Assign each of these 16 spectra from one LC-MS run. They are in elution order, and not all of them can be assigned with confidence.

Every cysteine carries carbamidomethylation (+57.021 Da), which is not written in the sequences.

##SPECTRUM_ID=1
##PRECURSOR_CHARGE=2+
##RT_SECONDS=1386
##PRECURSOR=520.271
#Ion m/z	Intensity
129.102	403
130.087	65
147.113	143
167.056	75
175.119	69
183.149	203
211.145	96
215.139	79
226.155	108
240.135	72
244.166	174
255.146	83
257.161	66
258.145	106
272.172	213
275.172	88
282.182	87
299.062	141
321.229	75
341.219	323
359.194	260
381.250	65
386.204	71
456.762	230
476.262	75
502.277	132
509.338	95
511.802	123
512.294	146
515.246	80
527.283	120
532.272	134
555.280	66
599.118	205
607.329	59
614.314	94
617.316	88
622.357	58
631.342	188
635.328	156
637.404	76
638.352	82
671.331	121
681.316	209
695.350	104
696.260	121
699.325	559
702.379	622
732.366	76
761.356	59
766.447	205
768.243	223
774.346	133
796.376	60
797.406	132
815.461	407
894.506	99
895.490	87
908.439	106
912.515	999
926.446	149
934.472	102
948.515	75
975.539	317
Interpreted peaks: 699.325 is b6 | 129.102 is y1-H2O | 341.219 is y3 | 681.316 is b6-H2O | 244.166 is y2 | 635.328 is b6-CH4SO | 147.113 is y1 | 671.331 is a6 | 130.087 is y1-NH3 | 796.376 is b7 | 622.357 is y6
Top candidate: M(+15.99)NRPPSPPK, probability 99%
Matched intensity: 22% | Measured neutral mass: 1038.527 Da
Likely co-fragmented peptide: KPIAVQEQK [z=2] - 226.155 is b2 | 275.172 is y2 | 532.272 is y4 | 631.342 is y5 | 637.404 is b6 | 702.379 is y6 | 766.447 is b7 | 815.461 is y7 | 894.506 is b8 | 912.515 is y8

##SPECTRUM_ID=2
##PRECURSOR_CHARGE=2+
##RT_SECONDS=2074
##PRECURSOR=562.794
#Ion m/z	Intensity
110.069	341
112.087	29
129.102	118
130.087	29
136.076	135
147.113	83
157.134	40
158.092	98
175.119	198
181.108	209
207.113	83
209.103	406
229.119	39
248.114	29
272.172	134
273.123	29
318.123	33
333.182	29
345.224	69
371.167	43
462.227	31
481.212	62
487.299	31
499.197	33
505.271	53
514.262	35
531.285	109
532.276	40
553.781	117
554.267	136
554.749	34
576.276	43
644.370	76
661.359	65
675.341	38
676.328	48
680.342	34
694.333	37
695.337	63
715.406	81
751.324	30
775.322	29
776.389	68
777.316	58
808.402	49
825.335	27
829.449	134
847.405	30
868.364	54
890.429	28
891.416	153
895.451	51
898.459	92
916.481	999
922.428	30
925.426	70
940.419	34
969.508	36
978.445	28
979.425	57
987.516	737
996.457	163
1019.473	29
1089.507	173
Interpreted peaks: 916.481 is y9 | 987.516 is y10 | 209.103 is b2 | 110.069 is imm H | 181.108 is a2 | 175.119 is y1 | 829.449 is y8 | 553.781 is precursor-H2O++ | 531.285 is y5 | 158.092 is y1-NH3 | 715.406 is y7 | 644.370 is y6 | 345.224 is y3 | 481.212 is b5 | 969.508 is y10-H2O | 514.262 is y5-NH3 | 112.087 is imm R-NH3
Top candidate: HASNAIGEGLR, probability 99%
Matched intensity: 57% | Measured neutral mass: 1123.573 Da

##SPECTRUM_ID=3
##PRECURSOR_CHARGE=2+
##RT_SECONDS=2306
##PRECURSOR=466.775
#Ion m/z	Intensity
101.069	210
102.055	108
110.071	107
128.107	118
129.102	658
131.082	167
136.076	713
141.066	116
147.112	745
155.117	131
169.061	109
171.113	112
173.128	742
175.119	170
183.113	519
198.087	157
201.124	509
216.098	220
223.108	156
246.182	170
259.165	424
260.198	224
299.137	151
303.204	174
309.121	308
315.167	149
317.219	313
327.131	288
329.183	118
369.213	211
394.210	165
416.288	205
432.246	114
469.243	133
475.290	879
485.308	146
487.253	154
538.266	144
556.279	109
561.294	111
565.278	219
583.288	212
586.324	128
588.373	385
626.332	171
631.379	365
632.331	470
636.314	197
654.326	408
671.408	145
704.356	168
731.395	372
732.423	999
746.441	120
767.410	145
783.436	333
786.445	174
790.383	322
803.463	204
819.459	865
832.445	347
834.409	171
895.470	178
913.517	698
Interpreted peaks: 732.423 is y7 | 819.459 is y8 | 147.112 is y1 | 173.128 is a2 | 129.102 is y1-H2O | 183.113 is b2-H2O | 201.124 is b2 | 631.379 is y6 | 317.219 is y3 | 416.288 is y4 | 786.445 is b8 | 246.182 is y2 | 315.167 is SQV internal
Top candidate: LSTSQVAVK, probability 99%
Matched intensity: 35% | Measured neutral mass: 931.535 Da
Likely co-fragmented peptide: QGGTLGSAIK [z=2] - 260.198 is y2 | 475.290 is y5 | 588.373 is y6 | 746.441 is y8 | 803.463 is y9

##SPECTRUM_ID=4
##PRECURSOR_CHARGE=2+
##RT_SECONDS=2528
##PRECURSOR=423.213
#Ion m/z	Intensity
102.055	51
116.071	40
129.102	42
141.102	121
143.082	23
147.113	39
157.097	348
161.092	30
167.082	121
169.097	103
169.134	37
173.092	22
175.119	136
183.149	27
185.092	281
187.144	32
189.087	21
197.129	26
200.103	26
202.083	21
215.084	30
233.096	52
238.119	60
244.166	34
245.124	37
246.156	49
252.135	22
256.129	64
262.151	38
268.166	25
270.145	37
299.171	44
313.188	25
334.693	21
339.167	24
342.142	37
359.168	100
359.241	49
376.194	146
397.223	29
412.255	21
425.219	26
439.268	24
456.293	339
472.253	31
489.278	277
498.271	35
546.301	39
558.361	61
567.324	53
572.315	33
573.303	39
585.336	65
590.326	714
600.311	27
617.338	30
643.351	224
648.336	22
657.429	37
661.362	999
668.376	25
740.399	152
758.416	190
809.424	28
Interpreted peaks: 456.293 is y4 | 175.119 is y1 | 585.336 is y5 | 567.324 is y5-H2O | 233.096 is a2 | 102.055 is a1 | 359.241 is y3 | 246.156 is y2 | 439.268 is y4-NH3
Top candidate: EMEPLAR, probability 90%
Matched intensity: 14% | Measured neutral mass: 844.411 Da

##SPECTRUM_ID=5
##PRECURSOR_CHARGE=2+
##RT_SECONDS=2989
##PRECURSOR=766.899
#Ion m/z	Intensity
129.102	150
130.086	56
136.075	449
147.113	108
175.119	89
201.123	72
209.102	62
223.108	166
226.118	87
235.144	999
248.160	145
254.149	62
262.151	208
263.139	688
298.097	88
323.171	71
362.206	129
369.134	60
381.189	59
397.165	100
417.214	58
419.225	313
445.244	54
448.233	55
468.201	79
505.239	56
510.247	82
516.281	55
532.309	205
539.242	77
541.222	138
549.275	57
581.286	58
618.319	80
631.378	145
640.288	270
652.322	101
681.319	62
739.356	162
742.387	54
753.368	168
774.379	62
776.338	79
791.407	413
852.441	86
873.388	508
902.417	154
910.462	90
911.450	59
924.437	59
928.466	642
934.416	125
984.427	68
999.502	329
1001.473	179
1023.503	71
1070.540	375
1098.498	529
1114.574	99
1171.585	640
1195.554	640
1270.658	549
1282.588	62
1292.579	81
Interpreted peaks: 235.144 is a2 | 263.139 is b2 | 928.466 is y8 | 1171.585 is b11 | 1270.658 is y12 | 136.075 is imm Y | 791.407 is y7 | 1070.540 is y10 | 999.502 is y9 | 419.225 is y4 | 532.309 is y5 | 902.417 is b8 | 129.102 is y1-H2O | 631.378 is y6 | 248.160 is y2 | 362.206 is b3 | 147.113 is y1 | 397.165 is HCV internal | 1114.574 is b10 | 910.462 is y8-H2O | 298.097 is HC internal | 510.247 is HCVI internal | 468.201 is AHCV internal | 201.123 is VT internal | 209.102 is AH internal | 774.379 is y7-NH3 | 369.134 is AHC internal | 381.189 is TAAH internal | 130.086 is y1-NH3 | 516.281 is b5-H2O | 742.387 is b7 | 445.244 is b4-H2O
Top candidate: YVVTAAHCVIGNTK, probability 99%
Matched intensity: 62% | Measured neutral mass: 1531.783 Da

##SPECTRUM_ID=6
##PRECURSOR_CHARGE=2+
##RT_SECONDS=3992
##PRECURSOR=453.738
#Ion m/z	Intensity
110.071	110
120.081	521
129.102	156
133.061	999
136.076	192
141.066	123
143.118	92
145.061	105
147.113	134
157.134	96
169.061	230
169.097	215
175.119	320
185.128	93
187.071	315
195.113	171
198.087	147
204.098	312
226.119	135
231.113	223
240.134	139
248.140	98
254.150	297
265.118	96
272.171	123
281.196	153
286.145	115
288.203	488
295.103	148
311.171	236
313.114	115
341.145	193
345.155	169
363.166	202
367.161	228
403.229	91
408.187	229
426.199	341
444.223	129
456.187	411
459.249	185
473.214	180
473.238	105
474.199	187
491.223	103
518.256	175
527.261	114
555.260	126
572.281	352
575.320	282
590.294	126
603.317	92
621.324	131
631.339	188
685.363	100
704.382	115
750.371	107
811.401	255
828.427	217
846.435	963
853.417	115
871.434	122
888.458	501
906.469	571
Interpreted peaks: 906.469 is precursor | 120.081 is imm F | 288.203 is y2 | 175.119 is y1 | 631.339 is y5 | 518.256 is y4 | 248.140 is a2 | 403.229 is y3
Top candidate: QFLDDIR, probability 90%
Matched intensity: 17% | Measured neutral mass: 905.461 Da

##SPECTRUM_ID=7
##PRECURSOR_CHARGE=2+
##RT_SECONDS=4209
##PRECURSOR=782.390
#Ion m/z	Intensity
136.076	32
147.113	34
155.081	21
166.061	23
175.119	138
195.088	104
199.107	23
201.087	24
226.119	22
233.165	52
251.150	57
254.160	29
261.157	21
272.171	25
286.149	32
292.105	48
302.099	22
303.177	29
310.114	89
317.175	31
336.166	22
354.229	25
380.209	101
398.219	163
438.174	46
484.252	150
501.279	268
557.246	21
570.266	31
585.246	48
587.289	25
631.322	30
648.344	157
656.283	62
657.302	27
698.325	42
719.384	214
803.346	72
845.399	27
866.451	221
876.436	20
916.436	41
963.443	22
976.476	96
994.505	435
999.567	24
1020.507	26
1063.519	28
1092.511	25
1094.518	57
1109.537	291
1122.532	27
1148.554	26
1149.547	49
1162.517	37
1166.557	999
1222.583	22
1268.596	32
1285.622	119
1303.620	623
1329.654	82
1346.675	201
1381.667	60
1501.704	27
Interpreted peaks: 1166.557 is y10 | 1303.620 is y11 | 994.505 is y8 | 1109.537 is y9 | 501.279 is y4 | 866.451 is y7 | 719.384 is y6 | 398.219 is b3 | 648.344 is y5 | 484.252 is y4-NH3 | 175.119 is y1 | 195.088 is HG internal | 380.209 is b3-H2O | 310.114 is HGD internal | 251.150 is LH internal | 233.165 is a2 | 438.174 is HGDQ internal | 698.325 is b6 | 916.436 is b8 | 286.149 is y2-NH3 | 570.266 is b5 | 631.322 is y5-NH3 | 303.177 is y2 | 845.399 is b7 | 1148.554 is y10-H2O | 1092.511 is y9-NH3 | 199.107 is PT internal | 261.157 is b2
Top candidate: FLHGDQFAFPTQR, probability 99%
Matched intensity: 74% | Measured neutral mass: 1562.765 Da

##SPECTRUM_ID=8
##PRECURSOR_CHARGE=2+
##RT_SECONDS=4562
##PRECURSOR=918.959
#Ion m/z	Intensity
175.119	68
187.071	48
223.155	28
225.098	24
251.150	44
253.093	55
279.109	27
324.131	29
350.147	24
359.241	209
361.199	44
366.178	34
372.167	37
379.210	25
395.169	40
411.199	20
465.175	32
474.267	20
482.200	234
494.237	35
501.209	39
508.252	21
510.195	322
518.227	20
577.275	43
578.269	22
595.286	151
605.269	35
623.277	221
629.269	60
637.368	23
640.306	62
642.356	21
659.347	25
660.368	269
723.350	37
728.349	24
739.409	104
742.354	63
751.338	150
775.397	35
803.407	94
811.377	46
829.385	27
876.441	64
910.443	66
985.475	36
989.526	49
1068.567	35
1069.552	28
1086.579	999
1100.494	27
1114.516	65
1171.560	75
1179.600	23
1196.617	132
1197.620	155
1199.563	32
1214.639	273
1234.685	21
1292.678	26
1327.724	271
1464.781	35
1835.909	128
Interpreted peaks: 1086.579 is y10 | 510.195 is b5 | 1214.639 is y11 | 1327.724 is y12 | 660.368 is y6 | 482.200 is a5 | 623.277 is b6 | 359.241 is y3 | 1197.620 is y11-NH3 | 595.286 is a6 | 751.338 is b7 | 1196.617 is y11-H2O | 175.119 is y1 | 910.443 is precursor-NH3++ | 876.441 is y8 | 253.093 is DH internal | 989.526 is y9 | 187.071 is b2 | 251.150 is HL internal | 395.169 is AADH internal | 1464.781 is y13 | 1068.567 is y10-H2O | 775.397 is y7 | 605.269 is b6-H2O | 494.237 is DHLQ internal | 366.178 is DHL internal | 324.131 is ADH internal | 1069.552 is y10-NH3 | 223.155 is HL-CO internal | 379.210 is HLQ internal | 225.098 is DH-CO internal | 642.356 is y6-H2O | 474.267 is y4
Top candidate: DAADHLQPLTDSVDAIR, probability 99%
Matched intensity: 76% | Measured neutral mass: 1835.903 Da
Likely co-fragmented peptide: AYHEQLSVGEITNACFEPANQM(+15.99)VK [z=3] - 372.167 is b3 | 501.209 is b4 | 629.269 is b5 | 742.354 is b6 | 803.407 is y7 | 829.385 is b7 | 985.475 is b9 | 1114.516 is b10

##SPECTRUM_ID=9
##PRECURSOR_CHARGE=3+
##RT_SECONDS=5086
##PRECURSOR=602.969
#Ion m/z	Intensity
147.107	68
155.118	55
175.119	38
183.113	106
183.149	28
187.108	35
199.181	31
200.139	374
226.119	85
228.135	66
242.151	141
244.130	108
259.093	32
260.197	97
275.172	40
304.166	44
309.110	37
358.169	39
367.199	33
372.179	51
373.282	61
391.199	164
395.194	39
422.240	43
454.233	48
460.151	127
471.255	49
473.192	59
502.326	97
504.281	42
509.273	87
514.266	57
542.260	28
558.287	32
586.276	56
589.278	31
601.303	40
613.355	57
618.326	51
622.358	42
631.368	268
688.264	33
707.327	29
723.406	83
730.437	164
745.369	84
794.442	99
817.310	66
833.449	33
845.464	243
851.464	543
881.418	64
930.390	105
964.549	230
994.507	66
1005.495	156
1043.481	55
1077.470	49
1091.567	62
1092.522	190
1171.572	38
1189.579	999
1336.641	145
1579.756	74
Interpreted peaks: 1189.579 is y10 | 200.139 is a2 | 631.368 is y5 | 845.464 is y7 | 1092.522 is y9 | 391.199 is DKF internal | 730.437 is y6 | 1005.495 is y8 | 1336.641 is y11 | 460.151 is PSCD internal | 244.130 is DK internal | 502.326 is y4 | 260.197 is y2 | 228.135 is b2 | 373.282 is y3 | 473.192 is DVEE internal | 613.355 is y5-H2O | 372.179 is EEL internal | 618.326 is b5 | 471.255 is b4 | 1077.470 is b9 | 454.233 is b4-NH3 | 504.281 is LDKF internal | 601.303 is b5-NH3 | 1171.572 is y10-H2O | 688.264 is PSCDVE internal | 259.093 is EE internal
Top candidate: NLDKFPSCDVEELLK, probability 99%
Matched intensity: 58% | Measured neutral mass: 1805.885 Da
Likely co-fragmented peptide: AGIIGATLSFGAK [z=2] - 242.151 is b3 | 275.172 is y3 | 422.240 is y4 | 509.273 is y5 | 622.358 is y6 | 723.406 is y7 | 794.442 is y8 | 851.464 is y9 | 964.549 is y10

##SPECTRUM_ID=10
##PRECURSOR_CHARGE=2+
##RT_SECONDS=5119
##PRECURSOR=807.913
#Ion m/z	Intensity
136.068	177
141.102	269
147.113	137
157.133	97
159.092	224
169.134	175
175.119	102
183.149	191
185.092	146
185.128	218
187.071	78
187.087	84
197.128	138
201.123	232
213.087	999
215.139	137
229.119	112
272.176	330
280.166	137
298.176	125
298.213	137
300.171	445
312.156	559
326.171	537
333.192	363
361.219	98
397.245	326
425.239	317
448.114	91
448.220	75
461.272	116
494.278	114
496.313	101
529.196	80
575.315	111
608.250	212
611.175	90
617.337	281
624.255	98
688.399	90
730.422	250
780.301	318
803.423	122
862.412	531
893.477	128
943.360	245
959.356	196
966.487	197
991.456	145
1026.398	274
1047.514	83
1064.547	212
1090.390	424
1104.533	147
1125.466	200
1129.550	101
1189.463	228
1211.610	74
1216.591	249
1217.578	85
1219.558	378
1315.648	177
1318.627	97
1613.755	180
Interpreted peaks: 300.171 is b2 | 272.176 is a2 | 1216.591 is y10 | 159.092 is imm W | 966.487 is y8 | 1315.648 is y11 | 147.113 is y1 | 803.423 is y7 | 461.272 is y4 | 575.315 is y5 | 1129.550 is y9 | 688.399 is y6
Top candidate: LWVSYYDINSQVK, probability 99%
Matched intensity: 17% | Measured neutral mass: 1613.811 Da
Likely co-fragmented peptide: AILVDLEPGTMDSVR [z=2] - 175.119 is y1 | 185.128 is b2 | 298.213 is b3 | 361.219 is y3 | 862.412 is y8 | 991.456 is y9 | 1104.533 is y10 | 1219.558 is y11 | 1318.627 is y12

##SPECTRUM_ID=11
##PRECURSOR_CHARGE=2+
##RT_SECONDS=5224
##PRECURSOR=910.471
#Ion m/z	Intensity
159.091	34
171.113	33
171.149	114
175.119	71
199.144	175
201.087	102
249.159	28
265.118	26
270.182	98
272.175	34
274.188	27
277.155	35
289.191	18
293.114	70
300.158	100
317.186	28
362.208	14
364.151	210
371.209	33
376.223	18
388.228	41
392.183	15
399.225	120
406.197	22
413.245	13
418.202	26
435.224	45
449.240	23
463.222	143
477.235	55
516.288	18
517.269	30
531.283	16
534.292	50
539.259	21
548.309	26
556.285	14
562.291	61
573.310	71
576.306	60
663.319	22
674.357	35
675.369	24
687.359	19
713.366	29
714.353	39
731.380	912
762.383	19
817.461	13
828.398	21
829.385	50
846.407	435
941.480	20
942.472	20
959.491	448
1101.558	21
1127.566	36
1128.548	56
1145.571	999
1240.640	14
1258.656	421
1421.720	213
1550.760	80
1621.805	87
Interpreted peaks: 1145.571 is y10 | 731.380 is y7 | 959.491 is y9 | 846.407 is y8 | 1258.656 is y11 | 1421.720 is y12 | 364.151 is AEY internal | 199.144 is b2 | 463.222 is VAEY internal | 399.225 is b4 | 171.149 is a2 | 201.087 is AE internal | 300.158 is VAE internal | 270.182 is b3 | 1621.805 is y14 | 1550.760 is y13 | 175.119 is y1 | 573.310 is y5 | 293.114 is EY internal | 562.291 is b5 | 1128.548 is y10-NH3 | 477.235 is AEYI internal | 534.292 is a5 | 829.385 is y8-NH3 | 388.228 is y3 | 714.353 is y7-NH3 | 1127.566 is y10-H2O | 674.357 is y6 | 277.155 is YI internal | 159.091 is imm W | 171.113 is VA internal | 713.366 is y7-H2O | 249.159 is YI-CO internal | 274.188 is y2 | 265.118 is EY-CO internal | 675.369 is b6 | 406.197 is EYI internal | 828.398 is y8-H2O | 942.472 is y9-NH3 | 941.480 is y9-H2O | 516.288 is y4 | 1240.640 is y11-H2O | 556.285 is y5-NH3
Top candidate: VVAEYIWIDGTGQNVR, probability 99%
Matched intensity: 92% | Measured neutral mass: 1818.927 Da

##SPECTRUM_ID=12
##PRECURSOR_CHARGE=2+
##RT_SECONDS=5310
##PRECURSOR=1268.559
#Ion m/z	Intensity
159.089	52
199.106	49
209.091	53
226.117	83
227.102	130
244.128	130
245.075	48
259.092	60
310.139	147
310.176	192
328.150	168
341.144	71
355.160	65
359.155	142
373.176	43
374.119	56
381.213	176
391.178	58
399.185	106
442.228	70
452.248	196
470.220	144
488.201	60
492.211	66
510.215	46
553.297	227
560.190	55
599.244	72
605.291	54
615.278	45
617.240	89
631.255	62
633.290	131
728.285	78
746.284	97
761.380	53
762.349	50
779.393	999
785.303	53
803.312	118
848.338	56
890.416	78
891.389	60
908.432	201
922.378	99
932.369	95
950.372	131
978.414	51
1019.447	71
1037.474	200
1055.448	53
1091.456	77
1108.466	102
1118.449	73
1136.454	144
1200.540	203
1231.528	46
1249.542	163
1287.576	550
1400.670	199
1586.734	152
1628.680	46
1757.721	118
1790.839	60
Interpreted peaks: 779.393 is y7 | 1287.576 is y11 | 553.297 is y5 | 1200.540 is y10 | 908.432 is y8 | 1037.474 is y9 | 1400.670 is y12 | 452.248 is y4 | 310.176 is y2 | 381.213 is y3 | 328.150 is PET internal | 1249.542 is b10 | 1586.734 is y13 | 310.139 is PET-H2O internal | 1136.454 is b9 | 470.220 is PETAA internal | 359.155 is b3 | 950.372 is b8 | 633.290 is PETAAY internal | 227.102 is b2-NH3 | 244.128 is b2 | 803.312 is b7 | 1757.721 is b14 | 399.185 is PETA internal | 922.378 is a8 | 746.284 is b6 | 932.369 is b8-H2O | 617.240 is b5 | 226.117 is b2-H2O | 728.285 is b6-H2O | 890.416 is y8-H2O | 1118.449 is b9-H2O | 341.144 is b3-H2O | 488.201 is b4 | 1790.839 is y15 | 259.092 is EE internal | 391.178 is GFW internal | 374.119 is DEE internal | 785.303 is b7-H2O | 761.380 is y7-H2O | 159.089 is imm W | 245.075 is DE internal | 1628.680 is b13 | 1231.528 is b10-H2O
Top candidate: DKDEEEGFWLSYEEPETAAYK, probability 99%
Matched intensity: 84% | Measured neutral mass: 2535.103 Da

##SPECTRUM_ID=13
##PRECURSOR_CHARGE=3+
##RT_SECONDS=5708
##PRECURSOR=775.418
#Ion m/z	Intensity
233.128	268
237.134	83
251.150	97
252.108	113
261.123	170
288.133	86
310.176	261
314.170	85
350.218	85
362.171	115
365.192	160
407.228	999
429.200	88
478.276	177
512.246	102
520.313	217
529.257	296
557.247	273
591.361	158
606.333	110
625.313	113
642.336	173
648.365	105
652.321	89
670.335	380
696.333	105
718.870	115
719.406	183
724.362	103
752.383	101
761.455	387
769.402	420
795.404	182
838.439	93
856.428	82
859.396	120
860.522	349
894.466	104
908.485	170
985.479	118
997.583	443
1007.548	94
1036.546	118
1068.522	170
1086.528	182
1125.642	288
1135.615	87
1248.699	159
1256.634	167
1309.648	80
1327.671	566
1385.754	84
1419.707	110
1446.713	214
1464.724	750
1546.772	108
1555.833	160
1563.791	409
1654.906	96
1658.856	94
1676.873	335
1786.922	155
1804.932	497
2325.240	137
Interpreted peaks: 407.228 is y3 | 1464.724 is b14 | 1327.671 is b13 | 1804.932 is b17 | 997.583 is y8 | 769.402 is b7 | 1563.791 is b15 | 761.455 is y6 | 670.335 is b6 | 860.522 is y7 | 1676.873 is b16 | 1125.642 is y10 | 557.247 is b5 | 233.128 is PY-CO internal | 310.176 is y2 | 520.313 is y4 | 1446.713 is b14-H2O | 1086.528 is b10 | 478.276 is HVLQ internal | 642.336 is a6 | 1068.522 is b10-H2O | 261.123 is PY internal | 1256.634 is b12 | 365.192 is NHL internal | 1555.833 is y14 | 1786.922 is b17-H2O | 985.479 is b9 | 252.108 is NH internal | 1546.772 is b15-NH3 | 648.365 is y5 | 894.466 is b17-NH3++ | 251.150 is HL internal | 1654.906 is y15 | 1658.856 is b16-H2O | 652.321 is b6-H2O | 288.133 is b3-H2O | 350.218 is HLV internal | 237.134 is HV internal | 856.428 is b8 | 1309.648 is b13-H2O
Top candidate: GTFNHLVSETLGAHVLQLPYK, probability 99%
Matched intensity: 77% | Measured neutral mass: 2323.232 Da

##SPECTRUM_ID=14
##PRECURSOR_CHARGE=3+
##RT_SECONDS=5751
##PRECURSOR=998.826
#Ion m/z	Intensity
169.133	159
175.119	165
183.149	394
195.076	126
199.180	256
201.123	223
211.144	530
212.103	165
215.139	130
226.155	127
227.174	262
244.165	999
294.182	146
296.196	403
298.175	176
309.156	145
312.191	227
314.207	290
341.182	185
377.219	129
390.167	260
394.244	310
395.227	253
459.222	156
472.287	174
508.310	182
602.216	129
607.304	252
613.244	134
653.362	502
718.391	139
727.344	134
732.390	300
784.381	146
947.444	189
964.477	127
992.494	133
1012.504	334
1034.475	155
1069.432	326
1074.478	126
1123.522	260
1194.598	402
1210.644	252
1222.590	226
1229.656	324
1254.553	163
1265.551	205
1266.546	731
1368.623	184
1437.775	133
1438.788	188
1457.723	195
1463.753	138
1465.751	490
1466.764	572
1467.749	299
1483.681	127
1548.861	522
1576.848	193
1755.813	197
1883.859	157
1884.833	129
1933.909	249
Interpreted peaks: 244.165 is y2 | 1466.764 is y13 M+1 | 211.144 is b2 | 1465.751 is y13 | 183.149 is a2 | 1012.504 is b9 | 1210.644 is y10 | 312.191 is PLT internal | 508.310 is b5-H2O | 1883.859 is y16 | 294.182 is PLT-H2O internal | 727.344 is PSAWER internal | 226.155 is y2-H2O
Top candidate: IPLTTIEEDVECEPSAWERPPAMVPK, probability 60% or other, probability 40%
Measured neutral mass: 2993.456 Da

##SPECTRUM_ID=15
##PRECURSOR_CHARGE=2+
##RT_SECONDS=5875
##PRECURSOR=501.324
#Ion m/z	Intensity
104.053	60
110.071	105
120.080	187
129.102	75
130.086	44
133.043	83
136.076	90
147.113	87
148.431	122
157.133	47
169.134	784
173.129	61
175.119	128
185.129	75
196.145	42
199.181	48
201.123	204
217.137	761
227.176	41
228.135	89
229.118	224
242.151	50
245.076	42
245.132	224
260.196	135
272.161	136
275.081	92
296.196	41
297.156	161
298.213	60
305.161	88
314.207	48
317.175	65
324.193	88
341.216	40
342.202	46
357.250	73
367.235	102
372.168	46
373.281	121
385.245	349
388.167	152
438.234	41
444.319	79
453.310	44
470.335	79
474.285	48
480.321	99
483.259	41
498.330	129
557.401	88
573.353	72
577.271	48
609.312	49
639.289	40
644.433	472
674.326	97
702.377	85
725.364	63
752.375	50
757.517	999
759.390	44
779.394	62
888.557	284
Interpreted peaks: 757.517 is y7 | 217.137 is a2 | 644.433 is y6 | 385.245 is LSLA internal | 888.557 is y8 | 245.132 is b2 | 272.161 is SLA internal | 260.196 is y2 | 373.281 is y3 | 557.401 is y5 | 147.113 is y1 | 444.319 is y4 | 129.102 is y1-H2O | 298.213 is LAL internal | 104.053 is imm M | 314.207 is y6-NH3++ | 130.086 is y1-NH3
Top candidate: LMLSLALLK, probability 99%
Matched intensity: 47% | Measured neutral mass: 1000.633 Da

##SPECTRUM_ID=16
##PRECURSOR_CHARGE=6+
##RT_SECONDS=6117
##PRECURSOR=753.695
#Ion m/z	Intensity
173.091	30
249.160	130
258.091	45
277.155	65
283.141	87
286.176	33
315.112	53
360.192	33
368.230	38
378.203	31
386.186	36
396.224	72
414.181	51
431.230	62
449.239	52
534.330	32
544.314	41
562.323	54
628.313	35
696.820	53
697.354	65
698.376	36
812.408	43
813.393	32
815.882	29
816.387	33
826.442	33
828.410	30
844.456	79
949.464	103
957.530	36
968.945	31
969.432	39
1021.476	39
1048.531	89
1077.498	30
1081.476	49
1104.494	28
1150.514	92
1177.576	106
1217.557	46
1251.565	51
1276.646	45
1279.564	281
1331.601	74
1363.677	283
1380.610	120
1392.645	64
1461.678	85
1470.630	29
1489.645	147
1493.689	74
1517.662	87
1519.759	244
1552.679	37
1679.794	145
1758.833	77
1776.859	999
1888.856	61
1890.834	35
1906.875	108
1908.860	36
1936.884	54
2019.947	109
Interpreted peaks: 1776.859 is y15 | 1363.677 is y11 | 1519.759 is y13 | 1679.794 is y14 | 249.160 is a2 | 1177.576 is y9 | 949.464 is y7 | 1048.531 is y8 | 283.141 is PAN internal | 844.456 is b8 | 1758.833 is y15-H2O | 396.224 is LPAN internal | 277.155 is b2 | 431.230 is b4-H2O | 562.323 is b5 | 1936.884 is y16 | 315.112 is PCG internal | 449.239 is b4 | 414.181 is PCGV internal | 258.091 is CP internal | 1276.646 is y10 | 812.408 is y6 | 544.314 is b5-H2O | 628.313 is PANIMT internal | 826.442 is b8-H2O | 360.192 is b3-H2O | 286.176 is LTA internal | 534.330 is a5 | 968.945 is y16++ | 378.203 is b3 | 173.091 is TA internal
Top candidate: YLTALPANIMTPTIFGHHCAEELCPCGVSVEVHDHNWIK, probability 90%
Matched intensity: 61% | Measured neutral mass: 4516.126 Da

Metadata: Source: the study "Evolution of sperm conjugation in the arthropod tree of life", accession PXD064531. Recorded for this sample: organism: Cuerna striata; material: spermatostyles (pooled from several males); extract: SDS-PAGE gel slice, in-gel tryptic digest; fraction: gel slice 3. Protease used: trypsin. The instrument in this experiment was Orbitrap Fusion Lumos.